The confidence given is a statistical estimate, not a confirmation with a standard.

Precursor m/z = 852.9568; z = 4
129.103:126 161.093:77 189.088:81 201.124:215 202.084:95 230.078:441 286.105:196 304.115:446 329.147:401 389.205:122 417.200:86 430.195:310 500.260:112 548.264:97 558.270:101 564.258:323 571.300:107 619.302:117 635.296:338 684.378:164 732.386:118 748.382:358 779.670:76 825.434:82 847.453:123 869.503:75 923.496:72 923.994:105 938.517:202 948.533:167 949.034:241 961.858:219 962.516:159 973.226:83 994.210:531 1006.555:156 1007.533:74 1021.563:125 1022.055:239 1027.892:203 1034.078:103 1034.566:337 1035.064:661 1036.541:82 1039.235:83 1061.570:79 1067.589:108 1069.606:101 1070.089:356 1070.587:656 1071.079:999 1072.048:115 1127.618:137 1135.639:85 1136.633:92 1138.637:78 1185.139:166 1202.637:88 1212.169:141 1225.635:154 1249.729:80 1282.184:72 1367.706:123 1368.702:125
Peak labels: 202.084 is a2 | 230.078 is b2 | 329.147 is b3 | 430.195 is b4 | 500.260 is y6-CH4SO | 558.270 is int(PPPHE) | 564.258 is y6 | 571.300 is y7-CH4SO | 619.302 is b12-NH3(2+) | 635.296 is y7 | 684.378 is y8-CH4SO | 748.382 is y8 | 847.453 is y9 | 923.496 is y18(2+) | 923.994 is y18(2+) isotope | 1138.637 is y13-CH4SO | 1202.637 is y13 | 1367.706 is b13 | 1368.702 is b13 isotope
Possible sequences:
1) NDVTPPPHEPGLLPVWLSEKGANLVIAGGM(ox)GAR (confidence 90%)
Theoretical neutral mass: 3407.7660 Da | Mass error: +9.4 ppm | Share of listed intensity explained: 29% | Bonds covered: 10 of 32 | From protein: Iron-sulfur cluster carrier protein (DVU_2109, Q72A88) | Protein positions: 413-445 | Protein's organism: Nitratidesulfovibrio vulgaris | Stretches of unproven order: N1-D2, P5-L13, P14-V15, W16-K20, G21-L24, G28-R33

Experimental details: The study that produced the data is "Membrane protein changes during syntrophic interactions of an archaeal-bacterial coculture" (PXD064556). Species listed for the study: Nitratidesulfovibrio vulgaris str. Hildenborough and Methanococcus maripaludis S2. Conditions of this sample: material: whole cells; medium: CCMA medium, anaerobic, 37 °C; time: stationary phase. The digest was prepared with trypsin. Measured on Orbitrap Exploris 480 (HCD).